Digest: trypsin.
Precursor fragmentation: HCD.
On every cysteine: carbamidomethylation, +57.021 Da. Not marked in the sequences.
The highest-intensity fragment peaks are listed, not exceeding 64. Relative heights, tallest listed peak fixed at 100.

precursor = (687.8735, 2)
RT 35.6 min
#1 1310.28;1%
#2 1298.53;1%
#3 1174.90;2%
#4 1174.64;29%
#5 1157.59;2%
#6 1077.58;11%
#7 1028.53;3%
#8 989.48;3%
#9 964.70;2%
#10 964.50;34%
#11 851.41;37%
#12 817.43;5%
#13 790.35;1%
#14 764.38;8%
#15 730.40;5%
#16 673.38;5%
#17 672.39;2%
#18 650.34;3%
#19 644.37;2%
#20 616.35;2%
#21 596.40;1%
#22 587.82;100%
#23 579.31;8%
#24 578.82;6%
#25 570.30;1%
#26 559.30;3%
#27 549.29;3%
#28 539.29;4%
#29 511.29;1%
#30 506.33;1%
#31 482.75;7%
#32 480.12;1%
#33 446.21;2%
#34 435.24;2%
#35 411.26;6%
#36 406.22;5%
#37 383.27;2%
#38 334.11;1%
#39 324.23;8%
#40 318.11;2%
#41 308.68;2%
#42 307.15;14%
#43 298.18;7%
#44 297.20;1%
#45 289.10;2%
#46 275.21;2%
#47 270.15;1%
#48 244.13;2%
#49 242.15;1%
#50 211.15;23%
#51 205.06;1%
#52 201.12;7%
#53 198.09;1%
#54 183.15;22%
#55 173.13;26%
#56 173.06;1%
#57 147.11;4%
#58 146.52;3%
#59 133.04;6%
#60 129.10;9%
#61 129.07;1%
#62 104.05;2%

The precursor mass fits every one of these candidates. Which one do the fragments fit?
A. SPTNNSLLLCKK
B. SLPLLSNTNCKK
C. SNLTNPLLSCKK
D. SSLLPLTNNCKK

Answer: B

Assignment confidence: 99%
What each peak is:
ion	m/z
y1	147.11
y2	275.21
y3	435.24
y4	549.29
y5	650.34
y6	764.38
y7	851.41
y8	964.50
y8++	482.75
y9	1077.58
y9++	539.29
y10	1174.64
y10++	587.82
y11++	644.37
b2	201.12
b3	298.18
b4	411.26
y1-H2O	129.10
y10-H2O++	578.82
y10-NH3++	579.31
b5-H2O	506.33
a2	173.13
a4	383.27
internal-LP-CO	183.15
internal-LP	211.15
internal-LPL	324.23
immonium C(cam)	133.04